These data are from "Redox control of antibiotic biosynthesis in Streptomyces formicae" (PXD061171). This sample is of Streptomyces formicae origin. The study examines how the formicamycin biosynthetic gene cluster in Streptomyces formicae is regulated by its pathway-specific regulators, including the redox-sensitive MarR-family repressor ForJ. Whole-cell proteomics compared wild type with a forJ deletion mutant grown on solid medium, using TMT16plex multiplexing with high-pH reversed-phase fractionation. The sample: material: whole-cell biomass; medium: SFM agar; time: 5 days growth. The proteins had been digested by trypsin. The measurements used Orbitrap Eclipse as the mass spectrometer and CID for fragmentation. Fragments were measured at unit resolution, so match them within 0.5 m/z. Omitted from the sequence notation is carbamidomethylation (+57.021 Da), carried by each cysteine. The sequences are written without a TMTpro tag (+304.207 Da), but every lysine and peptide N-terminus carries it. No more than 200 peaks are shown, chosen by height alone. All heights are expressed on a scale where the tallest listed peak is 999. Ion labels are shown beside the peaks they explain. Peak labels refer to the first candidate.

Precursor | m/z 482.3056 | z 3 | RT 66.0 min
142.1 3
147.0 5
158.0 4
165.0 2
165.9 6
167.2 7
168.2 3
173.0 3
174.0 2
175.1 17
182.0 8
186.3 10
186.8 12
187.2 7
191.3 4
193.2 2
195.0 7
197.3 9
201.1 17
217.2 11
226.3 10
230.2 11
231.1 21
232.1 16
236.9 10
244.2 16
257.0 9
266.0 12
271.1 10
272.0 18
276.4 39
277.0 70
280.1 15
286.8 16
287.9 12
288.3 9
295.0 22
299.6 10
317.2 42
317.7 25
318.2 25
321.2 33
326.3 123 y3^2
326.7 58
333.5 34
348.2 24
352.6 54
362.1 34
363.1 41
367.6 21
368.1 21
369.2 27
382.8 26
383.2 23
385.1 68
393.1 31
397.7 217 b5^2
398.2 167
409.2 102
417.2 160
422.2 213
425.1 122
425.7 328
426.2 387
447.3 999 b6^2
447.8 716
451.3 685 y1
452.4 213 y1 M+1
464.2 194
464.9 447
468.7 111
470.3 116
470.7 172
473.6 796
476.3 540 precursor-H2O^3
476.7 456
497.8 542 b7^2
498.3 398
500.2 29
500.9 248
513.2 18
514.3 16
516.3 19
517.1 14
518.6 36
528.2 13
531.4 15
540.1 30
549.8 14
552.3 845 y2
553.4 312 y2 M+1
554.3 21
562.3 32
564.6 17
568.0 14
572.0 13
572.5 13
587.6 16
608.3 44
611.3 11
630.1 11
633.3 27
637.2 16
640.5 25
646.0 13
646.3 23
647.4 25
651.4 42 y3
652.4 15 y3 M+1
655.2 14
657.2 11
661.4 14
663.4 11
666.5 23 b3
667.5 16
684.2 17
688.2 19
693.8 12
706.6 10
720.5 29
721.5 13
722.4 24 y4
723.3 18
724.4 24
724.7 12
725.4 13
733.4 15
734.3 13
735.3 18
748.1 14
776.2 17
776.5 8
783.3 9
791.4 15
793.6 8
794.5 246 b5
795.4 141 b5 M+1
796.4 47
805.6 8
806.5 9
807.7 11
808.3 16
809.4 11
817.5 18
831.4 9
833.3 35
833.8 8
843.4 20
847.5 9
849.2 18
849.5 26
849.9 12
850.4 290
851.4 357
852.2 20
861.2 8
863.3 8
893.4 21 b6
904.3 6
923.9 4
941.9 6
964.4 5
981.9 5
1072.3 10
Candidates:
* VYVGAVTK - 0.99
Formula: C55[13C]14H115N11[15N]4O17 | Precursor mass error: +0.2 ppm | Matched intensity: 38% | Measured neutral mass: 1443.895 Da | Order not fixed by the main ion series: V1-V3